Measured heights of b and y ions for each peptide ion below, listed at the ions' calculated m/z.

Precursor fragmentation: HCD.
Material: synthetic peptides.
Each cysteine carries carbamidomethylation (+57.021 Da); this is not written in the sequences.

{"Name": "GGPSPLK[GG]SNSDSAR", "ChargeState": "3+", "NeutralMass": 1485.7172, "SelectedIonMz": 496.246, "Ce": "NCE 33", "ms2": [[115.0502,110,"b2"],[167.0977,10,"y3(2+)"],[175.1190,130,"y1"],[212.1030,110,"b3"],[246.1561,50,"y2"],[268.1272,20,"y5(2+)"],[299.1350,150,"b4"],[333.1881,519,"y3"],[376.2085,10,"b7(2+)"],[396.1878,20,"b5"],[448.2150,360,"y4"],[489.7336,190,"y8(2+)"],[509.2718,70,"b6"],[535.2471,779,"y5"],[546.2756,110,"y9(2+)"],[577.7755,40,"b11(2+)"],[594.8020,999,"y10(2+)"],[638.3180,170,"y11(2+)"],[649.2900,370,"y6"],[686.8444,80,"y12(2+)"],[736.3220,839,"y7"],[751.4097,40,"b7"],[838.4418,40,"b8"],[978.4599,320,"y8"],[1091.5439,90,"y9"]]}

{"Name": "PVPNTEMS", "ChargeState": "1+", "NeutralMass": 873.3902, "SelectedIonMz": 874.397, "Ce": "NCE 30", "ms2": [[197.1284,70,"b2"],[237.0903,60,"y2"],[294.1812,10,"b3"],[408.2242,20,"b4"],[467.1806,70,"y4"],[509.2718,20,"b5"],[581.2236,20,"y5"],[638.3144,60,"b6"],[678.2763,999,"y6"],[769.3549,30,"b7"],[777.3447,50,"y7"]]}

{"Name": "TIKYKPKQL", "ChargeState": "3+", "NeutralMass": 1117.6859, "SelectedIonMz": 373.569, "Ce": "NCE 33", "ms2": [[132.1019,330,"y1"],[215.1390,240,"b2"],[243.1577,130,"y4(2+)"],[260.1605,350,"y2"],[388.2554,210,"y3"],[430.2737,180,"b7(2+)"],[452.7844,280,"y7(2+)"],[485.3082,999,"y4"],[613.4032,150,"y5"],[776.4665,330,"y6"]]}

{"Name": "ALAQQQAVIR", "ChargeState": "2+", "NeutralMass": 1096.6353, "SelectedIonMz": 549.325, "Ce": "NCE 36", "ms2": [[175.1190,290,"y1"],[185.1284,759,"b2"],[256.1656,130,"b3"],[288.2030,260,"y2"],[357.7165,20,"y6(2+)"],[384.2242,40,"b4"],[387.2714,190,"y3"],[421.7458,10,"y7(2+)"],[458.3085,350,"y4"],[512.2827,20,"b5"],[586.3671,529,"y5"],[714.4257,999,"y6"],[842.4843,490,"y7"],[913.5214,919,"y8"],[1026.6055,10,"y9"]]}

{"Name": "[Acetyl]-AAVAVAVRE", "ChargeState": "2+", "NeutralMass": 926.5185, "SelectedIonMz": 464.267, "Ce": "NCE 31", "ms2": [[148.0604,30,"y1"],[185.0921,230,"b2"],[284.1605,400,"b3"],[287.1714,10,"y5(2+)"],[304.1616,50,"y2"],[355.1976,230,"b4"],[403.2299,110,"y3"],[454.2660,50,"b5"],[474.2671,330,"y4"],[525.3031,10,"b6"],[573.3355,509,"y5"],[644.3726,999,"y6"],[743.4410,90,"y7"],[780.4727,20,"b8"],[814.4781,30,"y8"]]}

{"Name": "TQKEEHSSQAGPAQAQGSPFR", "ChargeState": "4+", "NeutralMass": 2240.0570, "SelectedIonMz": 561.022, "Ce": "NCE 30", "ms2": [[175.1190,30,"y1"],[210.1237,40,"y3(2+)"],[230.1135,100,"b2"],[253.6397,10,"y4(2+)"],[322.1874,20,"y2"],[346.1797,30,"y6(2+)"],[376.1756,30,"b10(3+)"],[381.6983,20,"y7(2+)"],[395.1828,90,"b11(3+)"],[419.2401,160,"y3"],[427.5337,70,"b12(3+)"],[451.2127,60,"b13(3+)"],[493.8989,30,"b14(3+)"],[506.2722,90,"y4"],[517.5780,50,"b15(3+)"],[528.2413,80,"b9(2+)"],[563.2936,739,"y5"],[563.7598,70,"b10(2+)"],[579.2713,20,"b17(3+)"],[592.2706,999,"b11(2+)"],[616.2937,10,"b5"],[640.7969,80,"b12(2+)"],[676.3155,410,"b13(2+)"],[691.3522,350,"y6"],[740.3448,250,"b14(2+)"],[753.3526,20,"b6"],[762.3893,330,"y7"],[775.8633,70,"b15(2+)"],[840.3846,20,"b7"],[890.4479,20,"y8"],[927.4166,10,"b8"],[1055.4752,20,"b9"],[1126.5123,30,"b10"],[1183.5338,40,"b11"]]}

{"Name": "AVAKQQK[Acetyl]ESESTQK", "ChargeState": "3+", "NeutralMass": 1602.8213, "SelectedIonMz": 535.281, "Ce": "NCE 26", "ms2": [[147.1128,10,"y1"],[171.1128,150,"b2"],[242.1499,10,"b3"],[376.2191,10,"y3"],[398.7374,40,"b7(2+)"],[463.2511,50,"y4"],[489.7405,20,"y8(2+)"],[592.2937,30,"y5"],[617.7991,20,"y10(2+)"],[626.3621,40,"b6"],[679.3257,130,"y6"],[681.8466,90,"y11(2+)"],[717.3652,999,"y12(2+)"],[766.8994,40,"y13(2+)"],[796.4676,10,"b7"],[808.3683,90,"y7"],[978.4738,20,"y8"],[1106.5323,10,"y9"]]}